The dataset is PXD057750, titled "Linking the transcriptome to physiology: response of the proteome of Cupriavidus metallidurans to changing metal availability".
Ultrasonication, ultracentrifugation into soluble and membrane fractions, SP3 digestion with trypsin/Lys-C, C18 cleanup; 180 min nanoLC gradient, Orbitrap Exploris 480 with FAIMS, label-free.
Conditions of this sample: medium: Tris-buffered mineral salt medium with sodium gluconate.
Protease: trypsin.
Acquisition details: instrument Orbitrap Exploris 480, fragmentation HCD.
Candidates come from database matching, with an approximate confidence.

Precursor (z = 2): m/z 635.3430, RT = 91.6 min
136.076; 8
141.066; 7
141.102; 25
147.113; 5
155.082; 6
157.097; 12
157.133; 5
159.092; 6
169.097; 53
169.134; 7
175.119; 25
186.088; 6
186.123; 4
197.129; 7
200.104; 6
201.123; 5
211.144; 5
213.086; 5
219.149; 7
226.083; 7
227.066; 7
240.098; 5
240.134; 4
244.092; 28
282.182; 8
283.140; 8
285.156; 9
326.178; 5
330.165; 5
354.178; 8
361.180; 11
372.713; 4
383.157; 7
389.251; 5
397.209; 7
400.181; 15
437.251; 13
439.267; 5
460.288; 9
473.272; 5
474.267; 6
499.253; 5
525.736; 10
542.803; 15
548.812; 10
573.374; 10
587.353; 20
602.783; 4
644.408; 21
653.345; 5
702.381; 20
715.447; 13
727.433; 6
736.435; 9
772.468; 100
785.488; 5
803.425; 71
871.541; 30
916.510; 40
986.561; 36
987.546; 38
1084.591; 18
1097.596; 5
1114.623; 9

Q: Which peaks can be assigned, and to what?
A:
  175.119 y1
  361.180 y3
  474.267 y4
  587.353 y5
  702.381 y6
  803.425 y7
  916.510 y8
  987.546 y9
  1084.591 y10
  542.803 y10²⁺
  186.088 b3
  283.140 b4
  354.178 b5
  240.134 internal APA
  282.182 internal PAI
  330.165 internal ITD

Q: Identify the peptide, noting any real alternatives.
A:
1. GGAPAITDLIGER, probability 99%

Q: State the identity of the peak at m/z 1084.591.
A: For m/z 1084.591, the assignment is y10: the last 10 residues (PAITDLIGER), charge 1+.

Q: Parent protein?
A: Extra-cytoplasmic solute receptor protein (bug, Q1LFK6), residues 198 to 210.

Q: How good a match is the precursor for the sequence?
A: Expected m/z 635.3435; deviation -0.8 ppm.

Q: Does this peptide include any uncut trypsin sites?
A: None.